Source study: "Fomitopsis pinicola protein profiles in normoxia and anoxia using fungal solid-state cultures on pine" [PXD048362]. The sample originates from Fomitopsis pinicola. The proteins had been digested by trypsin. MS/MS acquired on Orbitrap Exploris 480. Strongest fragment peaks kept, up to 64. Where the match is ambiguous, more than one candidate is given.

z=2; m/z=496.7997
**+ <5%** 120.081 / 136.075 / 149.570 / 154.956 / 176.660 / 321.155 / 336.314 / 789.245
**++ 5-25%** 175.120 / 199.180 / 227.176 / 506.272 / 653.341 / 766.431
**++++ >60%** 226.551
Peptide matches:
1. LLLFPAYR (0.99)
Modifications: none
Molecular formula: C50H77N11O10
Calculated mass: 991.5855 Da
Precursor mass error: -0.6 ppm
Explained intensity: 40%
Bonds covered: 4 of 7
Measured neutral mass: 991.585 Da
Order not fixed by the main ion series: P5-Y7
Matched peaks: y1 = 175.12, y4 = 506.27, y5 = 653.34, y6 = 766.43, b2 = 227.18, y2-NH3 = 321.16, a2 = 199.18, Imm-F = 120.08, Imm-Y = 136.08